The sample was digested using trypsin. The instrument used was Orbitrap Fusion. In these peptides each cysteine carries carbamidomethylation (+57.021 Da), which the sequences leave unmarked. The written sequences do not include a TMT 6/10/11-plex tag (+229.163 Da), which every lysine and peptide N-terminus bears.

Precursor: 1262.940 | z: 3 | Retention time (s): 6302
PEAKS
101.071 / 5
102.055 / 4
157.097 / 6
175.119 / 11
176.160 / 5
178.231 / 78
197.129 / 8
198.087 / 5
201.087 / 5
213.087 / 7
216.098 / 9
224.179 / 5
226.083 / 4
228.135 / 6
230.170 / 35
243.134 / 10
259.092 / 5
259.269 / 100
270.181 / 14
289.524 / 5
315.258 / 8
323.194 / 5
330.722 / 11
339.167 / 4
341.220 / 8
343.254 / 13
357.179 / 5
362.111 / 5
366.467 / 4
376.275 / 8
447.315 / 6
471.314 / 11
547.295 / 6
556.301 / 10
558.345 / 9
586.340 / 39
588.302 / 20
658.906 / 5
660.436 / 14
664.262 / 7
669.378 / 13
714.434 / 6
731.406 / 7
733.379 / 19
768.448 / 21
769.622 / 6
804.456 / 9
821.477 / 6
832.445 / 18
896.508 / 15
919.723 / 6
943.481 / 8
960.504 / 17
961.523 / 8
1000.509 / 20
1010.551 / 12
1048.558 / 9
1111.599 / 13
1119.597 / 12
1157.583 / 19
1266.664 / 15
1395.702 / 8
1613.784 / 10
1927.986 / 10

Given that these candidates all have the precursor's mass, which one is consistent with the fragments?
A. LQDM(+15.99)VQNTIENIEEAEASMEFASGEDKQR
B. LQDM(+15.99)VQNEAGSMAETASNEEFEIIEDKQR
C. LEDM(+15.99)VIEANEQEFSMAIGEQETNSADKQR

It's A: LQDM(+15.99)VQNTIENIEEAEASMEFASGEDKQR.

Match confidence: 0.99
Fragment matches: imm Q (101.071), imm E (102.055), y1 (175.119), internal ASG-H2O (198.087), internal ASG (216.098), tag ion (230.170), a1 (315.258), y3++ (330.722), internal IEN-H2O (339.167), b1 (343.254), internal IEN (357.179), b2 (471.314), a3 (558.345), b3 (586.340), y3 (660.436), b4-CH4SO (669.378), b4 (733.379), b5-CH4SO (768.448), a5 (804.456), b5 (832.445), b6-CH4SO (896.508), b6-NH3 (943.481), b6 (960.504), y6 (961.523), b7-CH4SO (1010.551), y7 (1048.558), b8-CH4SO (1111.599), y8 (1119.597), b8-H2O (1157.583), y9 (1266.664), y10 (1395.702), y12 (1613.784)